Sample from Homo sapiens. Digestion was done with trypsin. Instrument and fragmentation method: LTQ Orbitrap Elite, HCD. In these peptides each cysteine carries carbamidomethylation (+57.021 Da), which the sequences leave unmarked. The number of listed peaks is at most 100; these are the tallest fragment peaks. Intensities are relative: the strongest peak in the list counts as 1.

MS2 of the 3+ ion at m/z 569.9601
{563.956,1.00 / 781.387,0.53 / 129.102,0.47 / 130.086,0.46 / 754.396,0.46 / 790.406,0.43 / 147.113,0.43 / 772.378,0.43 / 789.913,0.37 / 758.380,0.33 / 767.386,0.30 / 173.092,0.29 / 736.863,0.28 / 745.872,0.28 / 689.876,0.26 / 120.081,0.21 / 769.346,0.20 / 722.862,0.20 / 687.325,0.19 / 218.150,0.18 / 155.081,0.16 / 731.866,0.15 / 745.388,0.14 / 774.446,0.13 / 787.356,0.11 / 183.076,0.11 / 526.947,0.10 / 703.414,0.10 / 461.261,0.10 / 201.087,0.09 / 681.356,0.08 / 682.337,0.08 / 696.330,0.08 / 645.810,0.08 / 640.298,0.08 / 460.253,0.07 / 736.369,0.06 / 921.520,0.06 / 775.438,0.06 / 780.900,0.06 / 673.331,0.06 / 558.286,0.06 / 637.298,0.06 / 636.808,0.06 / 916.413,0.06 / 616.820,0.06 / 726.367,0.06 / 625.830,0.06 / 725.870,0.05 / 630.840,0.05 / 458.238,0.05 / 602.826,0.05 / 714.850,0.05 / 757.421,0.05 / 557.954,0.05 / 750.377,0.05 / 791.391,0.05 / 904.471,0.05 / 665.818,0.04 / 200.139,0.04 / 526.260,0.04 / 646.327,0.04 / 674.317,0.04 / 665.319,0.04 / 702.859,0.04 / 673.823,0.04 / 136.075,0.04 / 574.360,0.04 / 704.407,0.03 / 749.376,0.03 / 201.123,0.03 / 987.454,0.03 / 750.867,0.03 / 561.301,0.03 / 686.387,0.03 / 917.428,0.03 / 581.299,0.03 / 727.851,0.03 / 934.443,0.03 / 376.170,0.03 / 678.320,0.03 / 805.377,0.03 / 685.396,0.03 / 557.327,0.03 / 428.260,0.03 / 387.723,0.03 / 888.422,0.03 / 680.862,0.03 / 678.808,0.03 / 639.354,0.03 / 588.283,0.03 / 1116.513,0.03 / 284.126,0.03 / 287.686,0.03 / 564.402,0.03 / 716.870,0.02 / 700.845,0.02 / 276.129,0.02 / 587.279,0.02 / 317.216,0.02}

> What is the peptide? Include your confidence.
EAETRAEFAERTVAK [99%]

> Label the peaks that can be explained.
m/z 147.113: y1
m/z 218.150: y2
m/z 317.216: y3
m/z 574.360: y5
m/z 287.686: y5++
m/z 703.414: y6
m/z 774.446: y7
m/z 387.723: y7++
m/z 921.520: y8
m/z 461.261: y8++
m/z 561.301: y10++
m/z 639.354: y11++
m/z 689.876: y12++
m/z 460.253: y12+++
m/z 754.396: y13++
m/z 789.913: y14++
m/z 526.947: y14+++
m/z 201.087: b2
m/z 587.279: b5
m/z 787.356: b7
m/z 934.443: b8
m/z 645.810: b11++
m/z 696.330: b12++
m/z 745.872: b13++
m/z 781.387: b14++
m/z 129.102: y1-H2O
m/z 130.086: y1-NH3
m/z 200.139: y2-H2O
m/z 201.123: y2-NH3
m/z 685.396: y6-H2O
m/z 686.387: y6-NH3
m/z 757.421: y7-NH3
m/z 630.840: y11-NH3++
m/z 680.862: y12-H2O++
m/z 681.356: y12-NH3++
m/z 745.388: y13-H2O++
m/z 780.900: y14-H2O++
m/z 183.076: b2-H2O
m/z 640.298: b6-H2O
m/z 769.346: b7-H2O
m/z 916.413: b8-H2O
m/z 987.454: b9-H2O
m/z 1116.513: b10-H2O
m/z 636.808: b11-H2O++
m/z 637.298: b11-NH3++
m/z 687.325: b12-H2O++
m/z 736.863: b13-H2O++
m/z 772.378: b14-H2O++
m/z 173.092: a2
m/z 563.956: precursor-H2O+++
m/z 428.260: RTVA internal
m/z 458.238: AETR internal
m/z 120.081: imm. F